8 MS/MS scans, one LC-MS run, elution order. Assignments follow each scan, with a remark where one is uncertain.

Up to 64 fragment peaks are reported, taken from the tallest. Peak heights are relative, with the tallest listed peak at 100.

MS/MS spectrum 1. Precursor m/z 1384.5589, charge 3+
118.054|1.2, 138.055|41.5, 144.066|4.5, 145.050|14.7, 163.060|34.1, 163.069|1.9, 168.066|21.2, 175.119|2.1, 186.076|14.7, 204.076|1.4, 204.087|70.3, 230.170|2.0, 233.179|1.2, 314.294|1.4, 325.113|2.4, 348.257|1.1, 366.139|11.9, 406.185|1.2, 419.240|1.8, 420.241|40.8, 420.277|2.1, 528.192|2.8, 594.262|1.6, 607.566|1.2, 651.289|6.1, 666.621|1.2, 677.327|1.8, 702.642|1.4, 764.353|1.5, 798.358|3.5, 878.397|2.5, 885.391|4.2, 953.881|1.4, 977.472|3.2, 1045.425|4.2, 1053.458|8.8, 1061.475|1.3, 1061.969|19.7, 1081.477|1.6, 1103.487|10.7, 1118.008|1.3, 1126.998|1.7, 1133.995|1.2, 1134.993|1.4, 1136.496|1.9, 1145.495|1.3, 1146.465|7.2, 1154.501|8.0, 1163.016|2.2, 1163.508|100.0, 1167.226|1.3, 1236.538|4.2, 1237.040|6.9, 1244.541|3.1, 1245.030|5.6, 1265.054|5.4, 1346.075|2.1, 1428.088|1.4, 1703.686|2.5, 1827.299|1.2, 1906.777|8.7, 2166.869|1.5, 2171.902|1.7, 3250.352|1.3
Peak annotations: 175.119 y1+, 406.185 y3+, 594.262 y5+, 651.289 y6+, 798.358 y7+, 885.391 y8+, 1045.425 y9+, 1146.465 y10+, 1703.686 y15+, 420.241 b1+, 677.327 b3+, 764.353 b4+, 878.397 b5+, 977.472 b6+, 1061.475 b7-NH3+, 138.055 oxonium HexNAc fragment, 144.066 oxonium HexNAc fragment, 168.066 oxonium HexNAc-2H2O, 186.076 oxonium HexNAc-H2O, 204.087 oxonium HexNAc, 366.139 oxonium HexHexNAc, 528.192 oxonium Hex2HexNAc, 1061.969 Y0++, 1163.508 Y1++, 1265.054 Y2++, 1346.075 Y3++
Peptide: [TMTpro]-DPC[Carbamidomethyl]SNVTC[Carbamidomethyl]SFGSTC[Carbamidomethyl]AR carrying about 2029 Da of N-glycan of unsettled composition [90%]
Measured neutral mass: 4150.655 Da

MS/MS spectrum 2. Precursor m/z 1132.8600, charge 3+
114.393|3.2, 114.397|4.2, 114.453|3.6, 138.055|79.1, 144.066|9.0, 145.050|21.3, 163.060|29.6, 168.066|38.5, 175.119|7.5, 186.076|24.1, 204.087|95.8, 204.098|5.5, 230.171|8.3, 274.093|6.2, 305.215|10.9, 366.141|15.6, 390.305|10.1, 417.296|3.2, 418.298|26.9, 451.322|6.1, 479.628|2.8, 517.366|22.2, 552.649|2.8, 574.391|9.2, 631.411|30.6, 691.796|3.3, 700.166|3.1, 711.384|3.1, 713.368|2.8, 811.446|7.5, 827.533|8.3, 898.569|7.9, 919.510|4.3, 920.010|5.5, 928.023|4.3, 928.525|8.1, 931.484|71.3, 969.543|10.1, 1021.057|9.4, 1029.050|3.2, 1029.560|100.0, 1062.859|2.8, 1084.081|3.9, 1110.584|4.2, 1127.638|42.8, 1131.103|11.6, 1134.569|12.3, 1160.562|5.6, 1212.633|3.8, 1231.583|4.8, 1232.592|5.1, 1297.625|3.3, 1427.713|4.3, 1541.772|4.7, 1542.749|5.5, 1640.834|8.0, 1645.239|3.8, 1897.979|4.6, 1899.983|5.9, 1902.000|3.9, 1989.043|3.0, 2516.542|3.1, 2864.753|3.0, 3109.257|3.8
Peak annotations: 175.119 y1+, 418.298 b1+, 517.366 b2+, 574.391 b3+, 631.411 b4+, 827.533 b6+, 898.569 b7+, 1127.638 b10+, 711.384 y6-NH3+, 390.305 a1+, 138.055 oxonium HexNAc fragment, 144.066 oxonium HexNAc fragment, 168.066 oxonium HexNAc-2H2O, 186.076 oxonium HexNAc-H2O, 204.087 oxonium HexNAc, 366.141 oxonium HexHexNAc, 928.023 Y0++, 1029.560 Y1++, 1131.103 Y2++, 305.215 cleaved tag, 928.525 Y0++ isotope
Peptide: [TMTpro]-LVGGPVAGGDPN[Glycan:HexNAc2Hex7]QTIR via the M+1 peak [90%]
Bond coverage: 8 of 15; Measured neutral mass: 3395.558 Da (M+1 peak); Order not shown by the fragments: P5-V6, G8-D10, P11-I15

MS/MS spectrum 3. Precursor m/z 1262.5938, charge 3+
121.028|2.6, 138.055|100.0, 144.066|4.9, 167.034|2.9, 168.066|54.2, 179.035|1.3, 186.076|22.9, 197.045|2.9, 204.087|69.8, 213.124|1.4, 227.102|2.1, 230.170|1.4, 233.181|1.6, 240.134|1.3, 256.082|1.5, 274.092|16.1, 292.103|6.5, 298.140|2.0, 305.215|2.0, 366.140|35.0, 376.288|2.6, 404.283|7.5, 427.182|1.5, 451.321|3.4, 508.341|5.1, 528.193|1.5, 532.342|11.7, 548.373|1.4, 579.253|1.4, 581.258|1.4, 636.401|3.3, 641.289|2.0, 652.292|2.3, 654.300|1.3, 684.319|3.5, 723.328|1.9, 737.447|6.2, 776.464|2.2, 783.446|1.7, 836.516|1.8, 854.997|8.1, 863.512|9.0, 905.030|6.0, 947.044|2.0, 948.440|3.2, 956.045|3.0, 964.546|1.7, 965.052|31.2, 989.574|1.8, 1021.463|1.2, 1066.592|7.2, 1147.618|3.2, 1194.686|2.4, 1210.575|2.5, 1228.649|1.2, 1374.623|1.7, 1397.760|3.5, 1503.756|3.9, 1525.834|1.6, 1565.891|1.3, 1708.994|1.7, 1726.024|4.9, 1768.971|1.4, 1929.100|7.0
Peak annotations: 451.321 y1+, 508.341 y2+, 636.401 y3+, 737.447 y4+, 836.516 y5+, 1194.686 y8+, 404.283 b1+, 532.342 b2+, 776.464 b4+, 989.574 b6+, 376.288 a1+, 138.055 oxonium HexNAc fragment, 144.066 oxonium HexNAc fragment, 168.066 oxonium HexNAc-2H2O, 186.076 oxonium HexNAc-H2O, 204.087 oxonium HexNAc, 274.092 oxonium NeuAc-H2O, 292.103 oxonium NeuAc, 366.140 oxonium HexHexNAc, 528.193 oxonium Hex2HexNAc, 863.512 Y0++, 965.052 Y1++, 1066.592 Y2++, 1147.618 Y3++, 1228.649 Y4++, 1726.024 Y0+, 1929.100 Y1+, 305.215 cleaved tag
Peptide: [TMTpro]-VQPFNVTQGK[TMTpro], glycosylated (about 2060 Da of glycan, composition uncertain) [90%]
Measured neutral mass: 3784.760 Da

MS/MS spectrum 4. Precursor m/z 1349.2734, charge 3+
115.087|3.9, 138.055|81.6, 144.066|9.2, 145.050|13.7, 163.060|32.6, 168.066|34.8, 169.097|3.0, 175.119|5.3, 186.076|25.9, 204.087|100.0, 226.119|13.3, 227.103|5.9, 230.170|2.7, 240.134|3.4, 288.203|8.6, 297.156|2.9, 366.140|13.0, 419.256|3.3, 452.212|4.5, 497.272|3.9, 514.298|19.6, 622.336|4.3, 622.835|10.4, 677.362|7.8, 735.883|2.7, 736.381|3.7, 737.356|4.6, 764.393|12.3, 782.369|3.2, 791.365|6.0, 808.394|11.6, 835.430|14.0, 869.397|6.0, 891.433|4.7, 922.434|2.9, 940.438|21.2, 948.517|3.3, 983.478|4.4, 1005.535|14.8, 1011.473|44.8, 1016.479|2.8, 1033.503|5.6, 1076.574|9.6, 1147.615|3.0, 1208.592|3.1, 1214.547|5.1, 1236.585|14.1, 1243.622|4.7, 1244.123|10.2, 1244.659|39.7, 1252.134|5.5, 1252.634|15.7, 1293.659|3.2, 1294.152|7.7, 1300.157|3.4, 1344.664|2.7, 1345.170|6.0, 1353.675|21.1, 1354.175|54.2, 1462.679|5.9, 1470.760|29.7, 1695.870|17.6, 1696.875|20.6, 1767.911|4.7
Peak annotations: 175.119 y1+, 288.203 y2+, 514.298 y4+, 677.362 y5+, 764.393 y6+, 835.430 y7+, 948.517 y8+, 1005.535 y9+, 1076.574 y10+, 1147.615 y11+, 1244.659 y12+, 622.835 y12++, 1470.760 y14+, 735.883 y14++, 1695.870 y16+, 419.256 b1+, 737.356 b4+, 808.394 b5+, 1033.503 b7+, 497.272 y4-NH3+, 791.365 b5-NH3+, 1016.479 b7-NH3+, 138.055 oxonium HexNAc fragment, 144.066 oxonium HexNAc fragment, 168.066 oxonium HexNAc-2H2O, 186.076 oxonium HexNAc-H2O, 204.087 oxonium HexNAc, 366.140 oxonium HexHexNAc, 1252.134 Y0++, 1353.675 Y1++, 169.097 int(AP), 226.119 int(PQ), 227.103 int(PE), 240.134 int(AAP), 297.156 int(APQ), 452.212 int(PQPE), 736.381 y14++ isotope, 1252.634 Y0++ isotope, 1354.175 Y1++ isotope, 1696.875 y16+ isotope
Peptide: [TMTpro]-N[Glycan:HexNAc2Hex7]C[Carbamidomethyl]SAAPQPEPAAGLASYPELR via the M+2 peak [90%]
Bond coverage: 15 of 20; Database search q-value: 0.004; Measured neutral mass: 4044.798 Da (M+2 peak); Order not shown by the fragments: C2-A4, P6-Q7, P8-E9, P18-E19

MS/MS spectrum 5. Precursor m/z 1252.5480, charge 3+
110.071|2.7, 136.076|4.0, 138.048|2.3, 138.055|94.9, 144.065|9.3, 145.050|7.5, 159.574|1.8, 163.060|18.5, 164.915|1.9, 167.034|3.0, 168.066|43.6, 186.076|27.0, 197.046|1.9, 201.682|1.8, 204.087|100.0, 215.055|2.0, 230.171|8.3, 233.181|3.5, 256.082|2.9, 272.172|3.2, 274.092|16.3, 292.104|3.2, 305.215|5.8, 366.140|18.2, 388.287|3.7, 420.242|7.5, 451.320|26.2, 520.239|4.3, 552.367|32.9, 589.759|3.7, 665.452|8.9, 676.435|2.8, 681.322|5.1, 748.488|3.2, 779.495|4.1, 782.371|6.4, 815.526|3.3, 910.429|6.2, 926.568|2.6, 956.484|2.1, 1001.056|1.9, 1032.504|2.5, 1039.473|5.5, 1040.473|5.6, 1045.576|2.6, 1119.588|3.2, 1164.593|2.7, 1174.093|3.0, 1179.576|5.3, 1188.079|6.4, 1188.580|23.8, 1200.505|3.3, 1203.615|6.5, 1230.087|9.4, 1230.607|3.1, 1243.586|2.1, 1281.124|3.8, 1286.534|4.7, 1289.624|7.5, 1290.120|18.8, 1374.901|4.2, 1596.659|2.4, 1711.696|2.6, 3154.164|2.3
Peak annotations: 451.320 y1+, 552.367 y2+, 665.452 y3+, 779.495 y4+, 926.568 y5+, 420.242 b1+, 681.322 b3+, 782.371 b4+, 910.429 b5+, 1039.473 b6+, 1286.534 b8+, 1596.659 b10+, 138.055 oxonium HexNAc fragment, 144.065 oxonium HexNAc fragment, 168.066 oxonium HexNAc-2H2O, 186.076 oxonium HexNAc-H2O, 204.087 oxonium HexNAc, 366.140 oxonium HexHexNAc, 1188.079 Y0++, 1289.624 Y1++, 136.076 immonium Y, 305.215 cleaved tag, 1040.473 b6+ isotope, 1290.120 Y1++ isotope
Peptide: [TMTpro]-DTC[Carbamidomethyl]TQEC[Carbamidomethyl]SYFNITK[TMTpro] carrying about 1378 Da of N-glycan of unsettled composition, taking the precursor as the M+2 isotope peak [90%]
Measured neutral mass: 3754.622 Da

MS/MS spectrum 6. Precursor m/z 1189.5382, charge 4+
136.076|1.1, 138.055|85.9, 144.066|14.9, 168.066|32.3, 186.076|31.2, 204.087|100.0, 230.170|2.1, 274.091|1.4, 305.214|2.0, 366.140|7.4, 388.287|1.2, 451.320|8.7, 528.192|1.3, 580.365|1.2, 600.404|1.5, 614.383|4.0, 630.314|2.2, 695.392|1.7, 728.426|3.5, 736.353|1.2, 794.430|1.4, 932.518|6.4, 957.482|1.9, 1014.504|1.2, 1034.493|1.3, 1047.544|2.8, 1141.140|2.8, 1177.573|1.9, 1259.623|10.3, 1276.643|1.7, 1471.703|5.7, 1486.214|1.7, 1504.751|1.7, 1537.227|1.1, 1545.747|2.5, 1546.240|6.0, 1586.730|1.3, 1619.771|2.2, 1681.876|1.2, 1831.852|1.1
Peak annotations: none
Peptide: unassigned
Measured neutral mass: 4754.124 Da

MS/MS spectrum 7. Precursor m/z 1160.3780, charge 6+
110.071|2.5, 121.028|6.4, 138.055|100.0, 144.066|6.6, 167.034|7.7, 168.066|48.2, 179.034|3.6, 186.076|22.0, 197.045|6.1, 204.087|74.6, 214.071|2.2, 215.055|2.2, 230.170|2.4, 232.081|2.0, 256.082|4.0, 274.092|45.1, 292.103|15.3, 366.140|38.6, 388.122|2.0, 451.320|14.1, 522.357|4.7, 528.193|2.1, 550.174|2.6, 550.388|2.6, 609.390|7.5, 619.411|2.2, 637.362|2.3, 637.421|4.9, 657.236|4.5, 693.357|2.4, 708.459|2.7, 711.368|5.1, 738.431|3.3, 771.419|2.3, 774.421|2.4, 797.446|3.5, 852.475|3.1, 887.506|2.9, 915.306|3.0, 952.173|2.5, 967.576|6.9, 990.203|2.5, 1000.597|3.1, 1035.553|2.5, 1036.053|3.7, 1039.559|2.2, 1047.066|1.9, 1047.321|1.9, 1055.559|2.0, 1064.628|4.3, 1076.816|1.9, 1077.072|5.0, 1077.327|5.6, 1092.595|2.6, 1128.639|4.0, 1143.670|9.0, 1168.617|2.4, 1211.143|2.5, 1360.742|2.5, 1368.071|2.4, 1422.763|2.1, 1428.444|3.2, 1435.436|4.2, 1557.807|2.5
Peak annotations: none
Peptide: not identified
Measured neutral mass: 6956.224 Da

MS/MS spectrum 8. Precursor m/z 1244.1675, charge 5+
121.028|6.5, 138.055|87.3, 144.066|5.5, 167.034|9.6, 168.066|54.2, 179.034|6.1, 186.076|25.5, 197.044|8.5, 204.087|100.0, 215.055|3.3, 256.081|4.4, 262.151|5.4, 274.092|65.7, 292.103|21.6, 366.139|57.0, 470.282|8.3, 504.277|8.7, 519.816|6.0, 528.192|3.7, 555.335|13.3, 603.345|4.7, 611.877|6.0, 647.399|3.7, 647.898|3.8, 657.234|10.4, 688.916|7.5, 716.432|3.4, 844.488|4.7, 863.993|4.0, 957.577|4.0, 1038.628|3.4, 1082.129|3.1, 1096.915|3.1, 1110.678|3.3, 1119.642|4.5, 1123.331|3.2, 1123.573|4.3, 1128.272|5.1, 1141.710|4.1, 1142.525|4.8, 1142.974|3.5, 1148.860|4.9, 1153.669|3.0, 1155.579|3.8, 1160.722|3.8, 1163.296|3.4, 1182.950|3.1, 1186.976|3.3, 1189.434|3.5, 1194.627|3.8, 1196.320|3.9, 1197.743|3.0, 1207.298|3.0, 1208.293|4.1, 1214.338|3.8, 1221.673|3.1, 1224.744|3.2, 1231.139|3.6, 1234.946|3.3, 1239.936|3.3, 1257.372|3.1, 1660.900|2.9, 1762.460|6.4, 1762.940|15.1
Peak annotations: none
Peptide: unassigned
Measured neutral mass: 6215.801 Da

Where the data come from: The biological material was derived from Homo sapiens. Sample details: strain: HEC-50B; material: cells; time: 12 days culture; extract: phosphopeptides (Fe-NTA enrichment); mixed conditions: wild type and MAPK14 knockout, 2D monolayer and 3D spheroid; fraction: 2. Protease: trypsin. Fragmentation: HCD; instrument: Orbitrap Exploris 480.